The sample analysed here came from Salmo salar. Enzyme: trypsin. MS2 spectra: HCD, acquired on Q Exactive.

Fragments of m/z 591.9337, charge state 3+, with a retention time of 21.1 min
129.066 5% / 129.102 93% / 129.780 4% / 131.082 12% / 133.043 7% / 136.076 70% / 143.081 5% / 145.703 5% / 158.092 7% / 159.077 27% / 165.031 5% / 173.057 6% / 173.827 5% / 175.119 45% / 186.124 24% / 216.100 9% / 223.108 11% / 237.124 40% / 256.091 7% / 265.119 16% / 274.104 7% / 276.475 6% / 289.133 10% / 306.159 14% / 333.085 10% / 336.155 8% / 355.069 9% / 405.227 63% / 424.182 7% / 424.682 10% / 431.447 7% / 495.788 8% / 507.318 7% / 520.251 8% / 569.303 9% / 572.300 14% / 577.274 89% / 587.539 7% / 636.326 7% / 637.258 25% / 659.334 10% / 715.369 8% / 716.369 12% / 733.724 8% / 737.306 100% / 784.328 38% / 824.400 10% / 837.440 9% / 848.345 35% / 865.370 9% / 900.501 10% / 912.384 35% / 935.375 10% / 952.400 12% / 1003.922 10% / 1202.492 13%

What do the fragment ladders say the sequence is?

Precursor m/z 591.9337, charge 3+, neutral mass 1772.779 Da.

The y series is read from the C-terminus and starts from water plus a proton (19.018):
y1 175.119: +156.101 = R
y2 306.159: +131.040 = M
y3 405.227: +99.068 = V
y4 520.251: +115.024 = D
y5 577.274: +57.023 = G
y6 737.306: +160.032 = C(+57.02)
y7 865.370: +128.064 = Q
y8 952.400: +87.030 = S
y10 1202.492: +250.092 = a gap that could be S + Y
Going from the last y ion to the whole peptide (MH+): 571.29 = residues not identified by this step

The b-ion series, read from the N-terminus, with a start of 1.007 (one proton):
b2 159.077: +158.070 = a gap that could be A + S, or G + T
b3 274.104: +115.027 = D
b 572.300: +298.196 = residues not identified by this step
b 659.334: +87.034 = S

b 659.334 plus y 952.400 differs from the neutral mass plus two protons by 163.06 = Y

The steps fix [gap 158.070]D[gap 298.196]SYSQC[+57.0215]GDVMR, where a mass stands for residues that they leave open.

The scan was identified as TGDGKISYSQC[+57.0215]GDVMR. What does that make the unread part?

158.070: TG, 158.069 by calculation
298.196: GKI, 298.200 by calculation
Its calculated mass is 1772.782 Da, and the precursor gives 1772.779.

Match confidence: 99%
Interpreted peaks: 131.082 [a2] | 133.043 [Imm-C(cam)] | 136.076 [Imm-Y] | 158.092 [y1-NH3] | 159.077 [b2] | 173.057 [internal GD] | 175.119 [y1] | 186.124 [internal GK] | 256.091 [b3-H2O] | 274.104 [b3] | 289.133 [y2-NH3] | 306.159 [y2] | 333.085 [internal C[+57.0215]GD] | 405.227 [y3] | 424.182 [y7-H2O++] | 520.251 [y4] | 572.300 [b6] | 577.274 [y5] | 659.334 [b7] | 737.306 [y6] | 848.345 [y7-NH3] | 865.370 [y7] | 935.375 [y8-NH3] | 952.400 [y8] | 1202.492 [y10]